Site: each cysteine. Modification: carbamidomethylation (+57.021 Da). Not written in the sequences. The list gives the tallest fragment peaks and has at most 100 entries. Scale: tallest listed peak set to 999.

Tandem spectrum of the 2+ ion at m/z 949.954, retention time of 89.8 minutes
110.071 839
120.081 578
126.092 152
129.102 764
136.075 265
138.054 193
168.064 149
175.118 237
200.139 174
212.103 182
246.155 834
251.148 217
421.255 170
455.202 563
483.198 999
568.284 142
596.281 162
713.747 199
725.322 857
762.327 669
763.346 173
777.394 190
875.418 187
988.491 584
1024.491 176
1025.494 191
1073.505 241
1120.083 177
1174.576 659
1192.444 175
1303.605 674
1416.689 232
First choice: (-17.03)-QYAHLEWLLGNTEDAR
Confidence: secure
Mods: cyclisation to pyroglutamate on the N-terminus; Bonds covered: 9 of 15; Protein's organism: Homo sapiens; Order taken from the database: Q1-A3, G10-D14
Explained peaks: 483.198: b4, 725.322: b6, 110.071: H immonium, 246.155: y2, 1303.605: y11, 762.327: y7, 1174.576: y10, 988.491: y9, 455.202: a4, 136.075: Y immonium, 175.118: y1, 1416.689: y12, 251.148: internal HL, 1025.494: b8 isotope, 777.394: y13++, 875.418: y8, 1024.491: b8, 596.281: b5, 568.284: a5

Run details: The sample was obtained from Homo sapiens. Sample conditions: material: liver tissue; method: LC-MS/MS, Q Exactive HF. Digestion enzyme: trypsin. Ions fragmented via HCD.